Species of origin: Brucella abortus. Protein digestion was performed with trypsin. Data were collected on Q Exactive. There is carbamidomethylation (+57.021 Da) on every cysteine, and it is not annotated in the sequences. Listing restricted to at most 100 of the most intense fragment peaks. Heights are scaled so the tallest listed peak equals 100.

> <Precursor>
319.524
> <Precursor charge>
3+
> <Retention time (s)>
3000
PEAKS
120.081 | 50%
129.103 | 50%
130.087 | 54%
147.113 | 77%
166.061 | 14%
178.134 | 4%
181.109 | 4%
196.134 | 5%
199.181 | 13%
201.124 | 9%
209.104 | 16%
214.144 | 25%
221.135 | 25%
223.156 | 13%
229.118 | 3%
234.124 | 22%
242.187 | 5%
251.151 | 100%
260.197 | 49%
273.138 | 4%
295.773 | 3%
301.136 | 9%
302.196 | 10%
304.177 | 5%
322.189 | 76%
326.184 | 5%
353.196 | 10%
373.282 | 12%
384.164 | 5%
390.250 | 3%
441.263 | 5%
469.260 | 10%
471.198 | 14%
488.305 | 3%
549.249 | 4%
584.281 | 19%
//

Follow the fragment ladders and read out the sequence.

Since the precursor at m/z 319.524 has charge 3+, its neutral mass is 955.550 Da.

y-ion series, C-terminus onward, starting at 19.018 (water plus a proton):
y1 147.113: +128.095 = K
y2 260.197: +113.084 = L/I
y3 373.282: +113.085 = L/I
y4 488.305: +115.023 = D
From the final y ion to the full peptide (MH+): 468.25 = an open gap

b series read N-terminus first; origin at a proton (1.007):
b2 251.151: +250.144 = a gap that may be H + L/I (this step gives no order)
b3 322.189: +71.038 = A
b4 469.260: +147.071 = F
b5 584.281: +115.021 = D
End of the b ladder to MH+ - H2O: 354.27 = an open gap

These singly charged ions give only part of the sequence: [250.144]AFDLLK. I and L are not distinguished.

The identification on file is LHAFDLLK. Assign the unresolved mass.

LH weighs 250.143, for the gap of 250.144.
Peptide mass: 955.549 Da (calculated).

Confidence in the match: very strong
Identified fragments: b2+ 251.151, y1+ 147.113, b3+ 322.189, y1-NH3+ 130.087, y1-H2O+ 129.103, F immonium 120.081, y2+ 260.197, b5+ 584.281, internal HA 209.104, internal HAFD 471.198, a2+ 223.156, y3+ 373.282, b4+ 469.260, internal DL-CO 201.124, y2-H2O+ 242.187, a4+ 441.263, b3-H2O+ 304.177, internal HA-CO 181.109, y4+ 488.305, internal DL 229.118